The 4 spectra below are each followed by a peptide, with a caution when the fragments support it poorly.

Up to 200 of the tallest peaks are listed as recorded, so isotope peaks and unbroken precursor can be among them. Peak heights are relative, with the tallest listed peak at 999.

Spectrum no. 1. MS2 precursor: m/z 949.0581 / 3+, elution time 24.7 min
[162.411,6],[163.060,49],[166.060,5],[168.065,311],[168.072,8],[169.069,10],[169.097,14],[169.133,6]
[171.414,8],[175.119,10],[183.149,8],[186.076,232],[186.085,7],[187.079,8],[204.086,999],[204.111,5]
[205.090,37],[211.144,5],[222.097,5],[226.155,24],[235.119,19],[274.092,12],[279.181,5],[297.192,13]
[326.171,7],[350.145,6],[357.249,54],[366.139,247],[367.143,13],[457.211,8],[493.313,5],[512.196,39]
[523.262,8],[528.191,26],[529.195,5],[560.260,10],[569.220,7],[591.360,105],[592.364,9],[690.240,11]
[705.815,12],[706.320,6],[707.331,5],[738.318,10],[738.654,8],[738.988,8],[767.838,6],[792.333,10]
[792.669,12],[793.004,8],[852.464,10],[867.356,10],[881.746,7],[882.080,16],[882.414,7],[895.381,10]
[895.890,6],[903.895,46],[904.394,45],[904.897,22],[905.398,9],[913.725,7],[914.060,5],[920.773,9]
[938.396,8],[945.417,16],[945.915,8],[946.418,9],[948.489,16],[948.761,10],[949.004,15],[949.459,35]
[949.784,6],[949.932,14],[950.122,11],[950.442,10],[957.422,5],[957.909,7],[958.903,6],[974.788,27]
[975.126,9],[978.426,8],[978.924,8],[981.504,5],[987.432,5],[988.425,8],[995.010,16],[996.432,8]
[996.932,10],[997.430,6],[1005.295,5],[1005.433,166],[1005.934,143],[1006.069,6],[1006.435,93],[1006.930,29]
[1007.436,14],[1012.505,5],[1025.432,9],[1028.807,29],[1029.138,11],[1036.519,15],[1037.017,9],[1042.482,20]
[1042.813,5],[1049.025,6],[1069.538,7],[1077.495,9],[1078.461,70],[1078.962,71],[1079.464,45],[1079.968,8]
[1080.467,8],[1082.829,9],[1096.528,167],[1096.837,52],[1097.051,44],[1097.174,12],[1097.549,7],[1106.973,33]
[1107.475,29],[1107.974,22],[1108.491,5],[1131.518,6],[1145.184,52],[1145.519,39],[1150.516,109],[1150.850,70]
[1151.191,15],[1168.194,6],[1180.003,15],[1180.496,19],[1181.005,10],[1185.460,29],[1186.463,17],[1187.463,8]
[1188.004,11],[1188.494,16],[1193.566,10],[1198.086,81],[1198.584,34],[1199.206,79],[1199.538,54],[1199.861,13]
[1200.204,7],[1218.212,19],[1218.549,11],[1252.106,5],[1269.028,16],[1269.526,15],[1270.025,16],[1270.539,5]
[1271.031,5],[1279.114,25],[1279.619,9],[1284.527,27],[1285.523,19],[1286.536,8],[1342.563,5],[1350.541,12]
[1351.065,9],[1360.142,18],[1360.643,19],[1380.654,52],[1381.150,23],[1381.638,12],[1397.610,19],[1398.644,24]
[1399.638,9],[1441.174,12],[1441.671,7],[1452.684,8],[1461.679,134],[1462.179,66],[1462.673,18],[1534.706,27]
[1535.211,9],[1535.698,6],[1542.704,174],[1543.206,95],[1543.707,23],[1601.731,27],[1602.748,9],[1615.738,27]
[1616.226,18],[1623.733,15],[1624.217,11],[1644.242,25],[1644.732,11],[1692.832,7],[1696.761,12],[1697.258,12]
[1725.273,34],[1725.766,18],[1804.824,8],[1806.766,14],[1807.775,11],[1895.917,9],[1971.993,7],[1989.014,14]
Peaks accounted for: 175.119 (y1) | 978.426 (y8) | 1077.495 (y9) | 1806.766 (y16) | 903.895 (y16^2) | 1078.461 (y19^2) | 1131.518 (y10-NH3) | 895.381 (y16-NH3^2) | 895.890 (y16-NH3^2 M+1) | 904.394 (y16^2 M+1) | 904.897 (y16^2 M+2) | 905.398 (y16^2 M+3) | 1078.962 (y19^2 M+1) | 1079.464 (y19^2 M+2) | 1079.968 (y19^2 M+3) | 1807.775 (y16 M+1)
Peptide candidates:
#1 DFSPQDSFDDDELDAAVADPDEFER | low

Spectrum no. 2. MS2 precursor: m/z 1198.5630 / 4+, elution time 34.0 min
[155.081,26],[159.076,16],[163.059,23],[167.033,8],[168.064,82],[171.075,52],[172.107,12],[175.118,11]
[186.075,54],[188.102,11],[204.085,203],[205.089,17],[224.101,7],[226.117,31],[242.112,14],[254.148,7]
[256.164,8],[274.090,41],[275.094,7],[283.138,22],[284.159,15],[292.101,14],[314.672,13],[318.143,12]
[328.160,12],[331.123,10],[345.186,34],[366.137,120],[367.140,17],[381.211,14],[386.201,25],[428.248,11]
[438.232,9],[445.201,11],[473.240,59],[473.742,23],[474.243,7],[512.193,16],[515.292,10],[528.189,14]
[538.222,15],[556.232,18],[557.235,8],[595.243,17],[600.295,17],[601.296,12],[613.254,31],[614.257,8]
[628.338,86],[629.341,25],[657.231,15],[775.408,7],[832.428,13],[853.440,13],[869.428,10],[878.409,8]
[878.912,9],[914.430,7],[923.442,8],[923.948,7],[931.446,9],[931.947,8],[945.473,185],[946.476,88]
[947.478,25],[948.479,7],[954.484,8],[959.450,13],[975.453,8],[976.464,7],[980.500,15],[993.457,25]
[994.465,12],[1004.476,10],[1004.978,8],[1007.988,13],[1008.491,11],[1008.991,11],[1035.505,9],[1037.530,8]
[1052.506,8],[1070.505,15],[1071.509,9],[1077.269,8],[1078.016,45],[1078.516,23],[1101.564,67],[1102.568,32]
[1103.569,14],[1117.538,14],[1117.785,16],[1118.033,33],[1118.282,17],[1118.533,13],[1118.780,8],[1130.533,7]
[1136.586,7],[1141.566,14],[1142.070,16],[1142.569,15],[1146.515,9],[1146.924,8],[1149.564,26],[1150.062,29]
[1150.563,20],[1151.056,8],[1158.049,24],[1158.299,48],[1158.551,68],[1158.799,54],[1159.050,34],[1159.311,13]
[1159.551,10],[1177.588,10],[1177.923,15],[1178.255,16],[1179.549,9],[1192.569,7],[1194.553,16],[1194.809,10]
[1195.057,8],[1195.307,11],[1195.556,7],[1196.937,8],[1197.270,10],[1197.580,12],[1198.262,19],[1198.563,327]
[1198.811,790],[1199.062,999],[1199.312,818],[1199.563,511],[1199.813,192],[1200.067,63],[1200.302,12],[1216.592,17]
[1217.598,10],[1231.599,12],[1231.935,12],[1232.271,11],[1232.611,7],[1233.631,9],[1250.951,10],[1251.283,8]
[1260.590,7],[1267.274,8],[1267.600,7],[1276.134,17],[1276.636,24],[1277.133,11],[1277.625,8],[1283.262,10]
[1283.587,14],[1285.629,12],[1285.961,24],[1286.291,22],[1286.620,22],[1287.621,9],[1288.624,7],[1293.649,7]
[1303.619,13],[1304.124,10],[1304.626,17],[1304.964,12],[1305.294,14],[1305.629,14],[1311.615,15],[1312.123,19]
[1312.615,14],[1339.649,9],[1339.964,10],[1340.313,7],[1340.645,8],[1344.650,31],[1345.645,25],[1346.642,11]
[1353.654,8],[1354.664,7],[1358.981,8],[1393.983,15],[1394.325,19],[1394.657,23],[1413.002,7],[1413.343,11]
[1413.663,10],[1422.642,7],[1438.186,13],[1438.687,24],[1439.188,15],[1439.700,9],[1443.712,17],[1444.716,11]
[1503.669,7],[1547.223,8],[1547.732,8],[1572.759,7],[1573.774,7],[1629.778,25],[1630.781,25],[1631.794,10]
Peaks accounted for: 175.118 (y1) | 226.117 (y3^2) | 945.473 (y7) | 473.240 (y7^2) | 1344.650 (y10) | 1141.566 (y18^2) | 1231.599 (b11) | 954.484 (y15-H2O^2) | 1422.642 (y23-H2O^2) | 1198.563 (precursor^4) | 473.742 (y7^2 M+1) | 474.243 (y7^2 M+2) | 946.476 (y7 M+1) | 947.478 (y7 M+2) | 948.479 (y7 M+3) | 1142.070 (y18^2 M+1) | 1142.569 (y18^2 M+2) | 1198.811 (precursor^4 M+1) | 1199.062 (precursor^4 M+2) | 1199.312 (precursor^4 M+3) | 1232.611 (b11 M+1) | 1345.645 (y10 M+1) | 1346.642 (y10 M+2)
Peptide candidates:
#1 NMTEDVAQTLKFMYGSLDSAFC(+57.02)QVENTPRLDHFFSLFFER | low

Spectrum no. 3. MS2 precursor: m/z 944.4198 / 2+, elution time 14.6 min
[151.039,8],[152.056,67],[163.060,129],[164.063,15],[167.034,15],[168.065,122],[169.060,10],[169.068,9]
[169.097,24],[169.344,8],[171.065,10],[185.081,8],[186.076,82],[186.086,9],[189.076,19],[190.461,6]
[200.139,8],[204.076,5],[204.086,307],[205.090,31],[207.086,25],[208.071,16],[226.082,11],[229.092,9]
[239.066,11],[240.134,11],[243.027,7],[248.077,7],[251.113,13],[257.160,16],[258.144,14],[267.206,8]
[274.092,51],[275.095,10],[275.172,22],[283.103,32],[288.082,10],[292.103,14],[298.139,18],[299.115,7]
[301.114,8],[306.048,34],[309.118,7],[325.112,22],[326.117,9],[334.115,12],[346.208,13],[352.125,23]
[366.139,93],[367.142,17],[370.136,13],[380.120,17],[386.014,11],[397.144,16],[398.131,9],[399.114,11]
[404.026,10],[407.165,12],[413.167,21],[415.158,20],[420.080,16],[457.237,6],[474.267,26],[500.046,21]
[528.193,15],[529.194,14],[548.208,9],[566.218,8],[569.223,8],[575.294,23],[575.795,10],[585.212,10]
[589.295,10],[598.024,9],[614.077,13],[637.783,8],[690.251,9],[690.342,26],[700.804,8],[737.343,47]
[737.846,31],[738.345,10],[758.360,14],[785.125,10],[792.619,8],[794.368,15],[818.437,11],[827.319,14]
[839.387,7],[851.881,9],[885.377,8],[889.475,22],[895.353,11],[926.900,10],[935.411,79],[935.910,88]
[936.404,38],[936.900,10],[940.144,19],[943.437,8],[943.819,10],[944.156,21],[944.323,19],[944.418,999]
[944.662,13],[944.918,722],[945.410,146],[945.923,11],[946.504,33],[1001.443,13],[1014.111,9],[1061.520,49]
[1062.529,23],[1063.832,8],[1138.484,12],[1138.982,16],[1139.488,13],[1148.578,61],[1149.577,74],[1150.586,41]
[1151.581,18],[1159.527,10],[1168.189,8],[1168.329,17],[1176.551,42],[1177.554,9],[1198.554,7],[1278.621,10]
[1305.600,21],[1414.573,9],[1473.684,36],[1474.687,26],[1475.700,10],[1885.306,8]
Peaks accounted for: 275.172 (y2) | 346.208 (y3) | 474.267 (y4) | 589.295 (y5) | 690.342 (y6) | 818.437 (y7) | 889.475 (y8) | 1061.520 (y10) | 1176.551 (y11) | 1305.600 (y12) | 1473.684 (y14) | 737.343 (y14^2) | 794.368 (y15^2) | 301.114 (b3) | 415.158 (b4) | 827.319 (b8) | 1414.573 (b14) | 257.160 (y2-H2O) | 258.144 (y2-NH3) | 457.237 (y4-NH3) | 1159.527 (y11-NH3) | 169.060 (b2-H2O) | 283.103 (b3-H2O) | 397.144 (b4-H2O) | 398.131 (b4-NH3) | 566.218 (b6-NH3) | 935.411 (precursor-H2O^2) | 944.418 (precursor^2) | 288.082 (int(DGD)) | 298.139 (int(PAE)) | 413.167 (int(PAED)) | 585.212 (int(PAEDGD)) | 737.846 (y14^2 M+1) | 738.345 (y14^2 M+2) | 935.910 (precursor-H2O^2 M+1) | 936.404 (precursor-H2O^2 M+2) | 936.900 (precursor-H2O^2 M+3) | 944.918 (precursor^2 M+1) | 1062.529 (y10 M+1) | 1177.554 (y11 M+1) | 1474.687 (y14 M+1) | 1475.700 (y14 M+2)
Peptide candidates:
#1 DANNPAEDGDAKTDQAQK | high
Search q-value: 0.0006

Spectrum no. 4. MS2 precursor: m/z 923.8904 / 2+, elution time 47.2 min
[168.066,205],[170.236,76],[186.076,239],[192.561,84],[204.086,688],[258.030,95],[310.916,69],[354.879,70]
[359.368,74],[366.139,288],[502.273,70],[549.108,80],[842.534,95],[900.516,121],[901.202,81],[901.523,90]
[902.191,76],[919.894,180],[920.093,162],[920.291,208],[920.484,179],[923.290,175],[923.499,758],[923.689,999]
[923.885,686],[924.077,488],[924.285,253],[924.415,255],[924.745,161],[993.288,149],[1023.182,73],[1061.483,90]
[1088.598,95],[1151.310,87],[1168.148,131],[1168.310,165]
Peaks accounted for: 366.139 (y3)
Peptide candidates:
#1 VIC(+57.02)QGFTGKQDC(+57.02)SDTM | low

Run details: Proteolysis was carried out with trypsin. The data were collected using HCD fragmentation.